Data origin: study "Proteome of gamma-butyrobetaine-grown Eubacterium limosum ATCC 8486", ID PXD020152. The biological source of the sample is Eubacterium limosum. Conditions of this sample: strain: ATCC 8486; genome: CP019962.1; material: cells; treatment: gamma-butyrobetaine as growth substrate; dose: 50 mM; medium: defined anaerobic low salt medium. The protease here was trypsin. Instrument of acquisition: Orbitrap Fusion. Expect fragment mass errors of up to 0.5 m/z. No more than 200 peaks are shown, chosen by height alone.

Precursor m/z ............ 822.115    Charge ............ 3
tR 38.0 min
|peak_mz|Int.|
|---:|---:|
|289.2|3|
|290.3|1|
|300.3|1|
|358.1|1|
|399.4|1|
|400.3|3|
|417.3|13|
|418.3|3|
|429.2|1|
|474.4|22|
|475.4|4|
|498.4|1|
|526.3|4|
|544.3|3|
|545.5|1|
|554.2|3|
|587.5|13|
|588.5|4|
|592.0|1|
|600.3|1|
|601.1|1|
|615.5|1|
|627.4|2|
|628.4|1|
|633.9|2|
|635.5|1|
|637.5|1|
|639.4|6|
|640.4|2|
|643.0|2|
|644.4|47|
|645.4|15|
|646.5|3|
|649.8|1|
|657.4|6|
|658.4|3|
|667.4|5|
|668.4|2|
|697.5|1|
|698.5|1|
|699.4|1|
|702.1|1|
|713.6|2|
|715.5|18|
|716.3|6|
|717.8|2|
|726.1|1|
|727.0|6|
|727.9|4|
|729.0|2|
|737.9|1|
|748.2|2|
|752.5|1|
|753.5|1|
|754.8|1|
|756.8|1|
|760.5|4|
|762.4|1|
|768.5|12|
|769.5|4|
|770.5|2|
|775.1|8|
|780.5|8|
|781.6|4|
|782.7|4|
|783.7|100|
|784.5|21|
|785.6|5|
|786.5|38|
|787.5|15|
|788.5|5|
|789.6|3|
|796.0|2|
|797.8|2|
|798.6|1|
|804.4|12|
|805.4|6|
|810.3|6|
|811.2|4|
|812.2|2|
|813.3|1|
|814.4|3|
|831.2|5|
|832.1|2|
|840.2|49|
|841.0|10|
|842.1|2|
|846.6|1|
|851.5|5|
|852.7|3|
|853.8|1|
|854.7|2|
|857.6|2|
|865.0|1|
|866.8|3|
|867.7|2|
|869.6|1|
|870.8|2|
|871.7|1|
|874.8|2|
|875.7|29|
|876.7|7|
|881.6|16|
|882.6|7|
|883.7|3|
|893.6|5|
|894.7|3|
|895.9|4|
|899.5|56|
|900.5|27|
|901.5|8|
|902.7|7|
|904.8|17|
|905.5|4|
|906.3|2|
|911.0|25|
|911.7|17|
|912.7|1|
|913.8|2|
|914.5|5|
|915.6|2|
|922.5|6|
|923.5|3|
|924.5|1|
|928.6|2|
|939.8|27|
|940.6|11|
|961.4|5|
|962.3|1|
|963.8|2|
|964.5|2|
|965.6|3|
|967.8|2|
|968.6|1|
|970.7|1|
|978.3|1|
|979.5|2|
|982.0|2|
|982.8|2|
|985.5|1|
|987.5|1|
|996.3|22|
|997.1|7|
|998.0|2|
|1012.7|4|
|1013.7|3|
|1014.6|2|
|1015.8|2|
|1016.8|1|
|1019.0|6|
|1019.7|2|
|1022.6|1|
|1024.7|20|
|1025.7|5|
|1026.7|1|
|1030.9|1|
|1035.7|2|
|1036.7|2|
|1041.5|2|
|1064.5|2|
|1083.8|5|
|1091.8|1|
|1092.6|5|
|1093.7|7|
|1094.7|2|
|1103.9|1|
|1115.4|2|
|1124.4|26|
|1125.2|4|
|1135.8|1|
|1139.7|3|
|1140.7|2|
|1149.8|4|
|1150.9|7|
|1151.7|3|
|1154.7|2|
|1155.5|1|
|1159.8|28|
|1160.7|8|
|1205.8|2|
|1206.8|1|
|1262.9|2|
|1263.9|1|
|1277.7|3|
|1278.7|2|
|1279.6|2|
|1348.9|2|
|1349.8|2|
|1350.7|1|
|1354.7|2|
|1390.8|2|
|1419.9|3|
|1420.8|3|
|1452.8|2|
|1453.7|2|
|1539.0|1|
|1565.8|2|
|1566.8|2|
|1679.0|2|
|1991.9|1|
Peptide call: SVLEDLELPNDQVLLAAGIGQAAK
Posterior probability: 0.99
Next best: none in contention
Mods: none
Calculated mass: 2463.3221 Da
Backbone bonds with an ion: 13 of 23
Source protein: 2-oxoacid ferredoxin oxidoreductase (B2M23_11695, A0AAC9QUZ7)
Residues the ladder does not order: S1-V2, L3-D5, E7-L8, P9-V13, L14-A16
Marked peaks: y3 +AAK 289.2 | y4 +Q 417.3 | y5 +G 474.4 | y6 +I 587.5 | y7 +G 644.4 | y8 +A 715.5 | y11 +LLA 1012.7 | y18++ 904.8 | y22++ 1139.7 | b5 544.3 | b6 +L 657.4 | b8 +EL 899.5 | b16++ 875.7 | b17++ +A 911.0 | b18++ +G 939.8 | b19++ +I 996.3 | b20++ +G 1024.7 | b22++ +QA 1124.4 | b23++ +A 1159.8 | y4-NH3 400.3 | y7-NH3 627.4 | b5-H2O 526.3 | b6-H2O 639.4 | b10-H2O 1092.6 | y9-H2O or b7-H2O 768.5 | y16++ or b14++ 783.7 | y9 or b7 786.5 | y17++ or b15++ 840.2 | y10-H2O or b8-H2O 881.6 | y4 isotope 418.3 | y5 isotope 475.4 | b5 isotope 545.5 | y6 isotope 588.5 | y7-NH3 isotope 628.4 | b6-H2O isotope 640.4 | y7 isotope 645.4 | b6 isotope 658.4 | y8 isotope 716.3 | b8 isotope 900.5 | y11 isotope 1013.7